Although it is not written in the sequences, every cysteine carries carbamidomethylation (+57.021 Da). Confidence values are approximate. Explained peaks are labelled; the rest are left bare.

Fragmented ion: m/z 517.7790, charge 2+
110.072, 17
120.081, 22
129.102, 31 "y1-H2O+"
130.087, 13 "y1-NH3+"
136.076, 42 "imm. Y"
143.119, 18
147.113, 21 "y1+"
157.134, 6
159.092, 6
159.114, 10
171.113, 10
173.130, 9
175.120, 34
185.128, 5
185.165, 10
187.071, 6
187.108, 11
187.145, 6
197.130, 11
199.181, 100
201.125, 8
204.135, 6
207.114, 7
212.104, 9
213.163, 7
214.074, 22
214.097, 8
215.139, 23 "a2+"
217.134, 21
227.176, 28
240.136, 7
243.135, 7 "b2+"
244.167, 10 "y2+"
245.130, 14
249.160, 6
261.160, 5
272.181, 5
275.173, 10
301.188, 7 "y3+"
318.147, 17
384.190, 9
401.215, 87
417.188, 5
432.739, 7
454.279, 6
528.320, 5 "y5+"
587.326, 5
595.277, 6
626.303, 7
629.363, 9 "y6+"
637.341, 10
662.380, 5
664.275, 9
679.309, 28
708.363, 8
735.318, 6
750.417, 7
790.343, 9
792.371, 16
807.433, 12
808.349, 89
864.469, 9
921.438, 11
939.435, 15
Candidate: EIYTNLGPK
P(correct): 90%
Modified residues: none; Error: -0.9 ppm; Intensity explained: 17%; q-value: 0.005; Protein match: ubiquitinyl hydrolase 1 (usp9, A0A8M2BF50); Position in protein: 795-803; Order not fixed by the main ion series: E1-I2, N5-L6

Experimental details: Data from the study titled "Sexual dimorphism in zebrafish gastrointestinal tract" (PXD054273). The sample was obtained from Danio rerio. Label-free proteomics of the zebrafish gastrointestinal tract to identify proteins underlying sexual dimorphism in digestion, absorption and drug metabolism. Sample details: material: gastrointestinal tract. The proteins had been digested by trypsin. The instrument was Q Exactive HF, and the fragmentation method was HCD.